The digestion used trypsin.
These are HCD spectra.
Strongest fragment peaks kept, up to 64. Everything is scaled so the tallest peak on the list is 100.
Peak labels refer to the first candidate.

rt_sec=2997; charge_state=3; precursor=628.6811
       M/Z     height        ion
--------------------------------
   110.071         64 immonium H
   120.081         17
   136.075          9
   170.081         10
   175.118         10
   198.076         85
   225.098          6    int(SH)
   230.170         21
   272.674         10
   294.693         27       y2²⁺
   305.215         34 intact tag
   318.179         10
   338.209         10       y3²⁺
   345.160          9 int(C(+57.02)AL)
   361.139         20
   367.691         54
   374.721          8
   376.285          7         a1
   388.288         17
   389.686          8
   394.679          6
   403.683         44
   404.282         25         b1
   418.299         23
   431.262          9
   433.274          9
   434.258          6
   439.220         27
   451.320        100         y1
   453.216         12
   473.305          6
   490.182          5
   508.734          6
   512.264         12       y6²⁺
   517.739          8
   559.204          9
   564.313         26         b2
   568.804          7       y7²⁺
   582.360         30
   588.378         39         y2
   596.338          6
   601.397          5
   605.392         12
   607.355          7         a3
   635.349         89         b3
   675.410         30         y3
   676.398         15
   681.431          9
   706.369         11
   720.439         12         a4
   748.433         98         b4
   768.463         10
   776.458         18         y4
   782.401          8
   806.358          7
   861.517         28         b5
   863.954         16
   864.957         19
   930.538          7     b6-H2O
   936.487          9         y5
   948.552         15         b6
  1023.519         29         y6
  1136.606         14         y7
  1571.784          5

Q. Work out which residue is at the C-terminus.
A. It is lysine (K).

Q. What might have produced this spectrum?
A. (+304.21)-VC(+57.02)ALLSC(+57.02)TSHK(+304.21)
Assignment confidence: 99%

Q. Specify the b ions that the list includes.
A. b1, b2, b3, b4, b5 and b6.

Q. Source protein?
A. Aldo-keto reductase family 1 member B1 (AKR1B1, P15121), residues 298 to 308.

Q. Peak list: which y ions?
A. y1, y2, y3, y4, y5, y6 and y7.

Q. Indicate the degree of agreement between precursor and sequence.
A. The theoretical m/z is 628.6824, which gives an error of -2.1 ppm.